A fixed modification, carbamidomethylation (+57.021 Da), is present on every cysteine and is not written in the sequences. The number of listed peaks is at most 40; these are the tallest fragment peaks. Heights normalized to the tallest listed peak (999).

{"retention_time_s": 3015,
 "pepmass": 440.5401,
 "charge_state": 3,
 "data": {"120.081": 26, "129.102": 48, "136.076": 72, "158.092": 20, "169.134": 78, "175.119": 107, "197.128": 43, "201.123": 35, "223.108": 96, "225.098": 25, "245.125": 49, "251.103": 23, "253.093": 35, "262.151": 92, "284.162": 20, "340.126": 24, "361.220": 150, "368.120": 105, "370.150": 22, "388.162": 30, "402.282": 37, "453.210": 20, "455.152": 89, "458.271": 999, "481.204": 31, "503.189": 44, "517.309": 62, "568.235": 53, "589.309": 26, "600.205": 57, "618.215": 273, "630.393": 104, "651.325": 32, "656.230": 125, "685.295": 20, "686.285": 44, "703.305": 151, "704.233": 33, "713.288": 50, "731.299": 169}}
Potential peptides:
  YSHDDLMPVSR (0.99)
Modifications: none | Calculated mass: 1318.5976 Da | Matched intensity: 82% | Backbone bonds with an ion: 9 of 10
Ion assignments: 136.076 -> Imm-Y; 158.092 -> y1-NH3; 169.134 -> internal PV-CO; 175.119 -> y1; 197.128 -> internal PV; 223.108 -> a2; 225.098 -> internal SH; 245.125 -> y2-NH3; 251.103 -> b2; 253.093 -> internal HD; 262.151 -> y2; 284.162 -> internal PVS; 340.126 -> internal SHD; 361.220 -> y3; 368.120 -> internal HDD; 370.150 -> b3-H2O; 388.162 -> b3; 455.152 -> internal SHDD; 458.271 -> y4; 481.204 -> internal HDDL; 503.189 -> b4; 589.309 -> y5; 600.205 -> b5-H2O; 618.215 -> b5; 703.305 -> a6; 713.288 -> b6-H2O; 731.299 -> b6

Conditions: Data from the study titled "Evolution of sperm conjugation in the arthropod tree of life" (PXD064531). Sample conditions: organism: Cuerna striata; material: spermatostyles (pooled from several males); extract: SDS-PAGE gel slice, in-gel tryptic digest; fraction: gel slice 4. Enzyme: trypsin. MS instrument: Orbitrap Fusion Lumos.